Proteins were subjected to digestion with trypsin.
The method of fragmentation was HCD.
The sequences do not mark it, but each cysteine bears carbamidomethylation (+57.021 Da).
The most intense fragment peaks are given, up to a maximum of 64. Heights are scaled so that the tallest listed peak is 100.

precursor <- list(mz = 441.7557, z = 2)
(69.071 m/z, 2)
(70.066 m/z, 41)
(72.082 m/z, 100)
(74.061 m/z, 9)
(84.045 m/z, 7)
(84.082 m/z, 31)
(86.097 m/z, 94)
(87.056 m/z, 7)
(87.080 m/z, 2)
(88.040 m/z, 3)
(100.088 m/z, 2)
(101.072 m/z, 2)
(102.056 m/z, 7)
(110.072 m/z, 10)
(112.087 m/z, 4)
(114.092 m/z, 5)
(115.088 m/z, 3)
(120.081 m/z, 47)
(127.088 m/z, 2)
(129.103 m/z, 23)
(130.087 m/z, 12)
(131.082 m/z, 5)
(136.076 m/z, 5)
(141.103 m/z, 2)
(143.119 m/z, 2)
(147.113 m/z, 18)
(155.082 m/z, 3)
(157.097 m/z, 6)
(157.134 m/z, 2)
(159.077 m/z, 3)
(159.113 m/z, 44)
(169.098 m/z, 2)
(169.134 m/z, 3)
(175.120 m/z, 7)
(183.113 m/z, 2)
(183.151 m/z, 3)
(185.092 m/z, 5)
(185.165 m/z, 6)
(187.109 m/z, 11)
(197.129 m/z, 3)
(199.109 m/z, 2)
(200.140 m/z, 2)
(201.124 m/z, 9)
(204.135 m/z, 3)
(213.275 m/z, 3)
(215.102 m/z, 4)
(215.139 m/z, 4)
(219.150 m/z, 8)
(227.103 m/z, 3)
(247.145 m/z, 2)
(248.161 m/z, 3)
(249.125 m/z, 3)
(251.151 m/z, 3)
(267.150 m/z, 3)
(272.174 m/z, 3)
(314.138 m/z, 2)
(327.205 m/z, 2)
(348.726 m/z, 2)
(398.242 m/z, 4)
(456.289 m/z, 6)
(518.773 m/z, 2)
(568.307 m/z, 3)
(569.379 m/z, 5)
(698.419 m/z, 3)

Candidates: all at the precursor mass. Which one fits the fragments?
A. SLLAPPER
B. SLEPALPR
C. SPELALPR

Answer: C
b and y ion matches: 3 for A, 5 for B and 8 for C.

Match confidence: 0.99
Annotation: y1 175.120; y2 272.174; y4 456.289; y5 569.379; y6 698.419; y7 2+ 398.242; b2 185.092; b3 314.138; a2 157.097; Imm-P 70.066; Imm-E-H2O 84.045; Imm-L/I 86.097; Imm-E 102.056; Imm-R-NH3 112.087